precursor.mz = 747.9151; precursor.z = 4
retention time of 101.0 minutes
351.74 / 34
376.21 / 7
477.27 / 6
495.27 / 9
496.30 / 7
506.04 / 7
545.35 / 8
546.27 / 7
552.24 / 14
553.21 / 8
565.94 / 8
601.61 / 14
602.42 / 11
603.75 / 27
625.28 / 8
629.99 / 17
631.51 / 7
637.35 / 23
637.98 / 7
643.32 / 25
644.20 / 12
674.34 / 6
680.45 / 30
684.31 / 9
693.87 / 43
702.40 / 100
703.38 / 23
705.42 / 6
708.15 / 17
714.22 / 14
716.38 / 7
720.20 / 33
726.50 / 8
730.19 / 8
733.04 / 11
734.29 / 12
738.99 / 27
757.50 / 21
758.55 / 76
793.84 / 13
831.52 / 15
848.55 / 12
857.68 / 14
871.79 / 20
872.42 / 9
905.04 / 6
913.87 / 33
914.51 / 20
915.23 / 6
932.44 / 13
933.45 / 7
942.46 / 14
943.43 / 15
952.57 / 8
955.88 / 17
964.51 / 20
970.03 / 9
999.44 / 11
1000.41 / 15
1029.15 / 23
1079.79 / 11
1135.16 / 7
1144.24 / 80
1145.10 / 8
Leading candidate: [+229.1629]-K[+229.1629]ETSAPSVQEPTLTETEPQTK[+229.1629]
Confidence in the match: 0.99
Error: +1.4 ppm | Bonds covered: 12 of 20 | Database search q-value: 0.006 | Protein match: Microtubule-associated protein 2 (Map2, P20357) | Species: Mus musculus | Measured neutral mass: 2987.631 Da | Order not fixed by the main ion series: K1-E2, T3-V8, P11-T12, P18-Q19
Fragment annotation: y4 702.40, b17^2+ 1144.24, b10^2+ 758.55, b9^2+ 693.87, y4^2+ 351.74, b13^2+ 913.87, y4 M+1 703.38, b15^2+ 1029.15, b14^2+ 964.51, b8^2+ 629.99, y5 831.52, b12^2+ 857.68, y6 932.44, b12-18^2+ 848.55, b16^2+ 1079.79, b17-18^2+ 1135.16, y6 M+1 933.45, y1 376.21, b2 716.38, y2 477.27, b13-18^2+ 905.04

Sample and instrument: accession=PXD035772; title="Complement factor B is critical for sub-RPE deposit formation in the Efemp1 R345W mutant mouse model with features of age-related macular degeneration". The analysed material came from Mus musculus. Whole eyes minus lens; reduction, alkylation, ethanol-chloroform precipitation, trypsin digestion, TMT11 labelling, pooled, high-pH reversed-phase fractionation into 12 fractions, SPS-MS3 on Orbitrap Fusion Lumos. Proteins were subjected to digestion with trypsin. The instrument in this experiment was Orbitrap Fusion Lumos; ions were fragmented by CID. MS2 resolution: low (0.5 m/z tolerance).